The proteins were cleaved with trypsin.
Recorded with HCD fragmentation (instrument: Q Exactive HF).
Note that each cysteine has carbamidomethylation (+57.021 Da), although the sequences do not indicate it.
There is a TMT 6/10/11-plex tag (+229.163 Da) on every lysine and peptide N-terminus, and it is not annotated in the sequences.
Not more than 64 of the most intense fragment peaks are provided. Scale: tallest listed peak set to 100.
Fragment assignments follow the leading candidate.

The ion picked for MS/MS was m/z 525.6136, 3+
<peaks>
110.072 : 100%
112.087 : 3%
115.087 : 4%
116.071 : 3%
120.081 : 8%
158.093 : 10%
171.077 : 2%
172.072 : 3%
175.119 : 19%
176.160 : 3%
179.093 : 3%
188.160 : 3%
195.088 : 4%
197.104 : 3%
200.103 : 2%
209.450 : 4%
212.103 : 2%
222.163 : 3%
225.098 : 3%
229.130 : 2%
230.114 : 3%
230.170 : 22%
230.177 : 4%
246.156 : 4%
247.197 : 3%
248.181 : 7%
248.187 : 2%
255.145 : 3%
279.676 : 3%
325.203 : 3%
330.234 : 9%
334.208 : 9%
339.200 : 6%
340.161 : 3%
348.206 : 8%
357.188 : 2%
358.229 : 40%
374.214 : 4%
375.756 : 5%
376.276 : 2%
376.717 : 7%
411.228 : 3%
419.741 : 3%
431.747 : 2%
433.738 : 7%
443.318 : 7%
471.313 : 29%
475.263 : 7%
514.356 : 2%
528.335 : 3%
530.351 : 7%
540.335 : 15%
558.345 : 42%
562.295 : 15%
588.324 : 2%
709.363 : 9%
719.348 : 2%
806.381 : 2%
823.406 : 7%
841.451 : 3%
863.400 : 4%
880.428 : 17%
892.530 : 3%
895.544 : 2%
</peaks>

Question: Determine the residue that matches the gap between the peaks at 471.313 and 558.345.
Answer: gap=87.032; residue=serine (S); residue mass=87.032

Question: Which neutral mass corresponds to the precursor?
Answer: The neutral mass is 1573.819 Da, from (m/z − 1.00728) × 3.

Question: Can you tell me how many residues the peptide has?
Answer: Peptide length = 12 residues.

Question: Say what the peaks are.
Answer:
175.119: y1
246.156: y2
374.214: y3
475.263: y4
562.295: y5
709.363: y6
823.406: y7
880.428: y8
358.229: b1
471.313: b2
558.345: b3
348.206: b4++
376.717: b5++
433.738: b6++
158.093: y1-NH3
229.130: y2-NH3
357.188: y3-NH3
806.381: y7-NH3
863.400: y8-NH3
540.335: b3-H2O
339.200: b4-H2O++
330.234: a1
443.318: a2
530.351: a3
172.072: GN internal
195.088: HG internal
197.104: SH-CO internal
200.103: QA internal
212.103: TQ-H2O internal
225.098: SH internal
230.114: TQ internal
110.072: immonium H
112.087: immonium R-NH3
120.081: immonium F
230.170: intact tag

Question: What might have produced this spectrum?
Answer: QISHGNFSTQAR [very high, 99%]

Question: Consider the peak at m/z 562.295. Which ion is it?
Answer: Assignment for m/z 562.295: y5, i.e. the last 5 residues (STQAR), charge 1+.

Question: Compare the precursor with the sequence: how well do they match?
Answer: The theoretical m/z is 525.6127, which gives an error of +1.6 ppm.

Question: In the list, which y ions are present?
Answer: y1, y2, y3, y4, y5, y6, y7 and y8.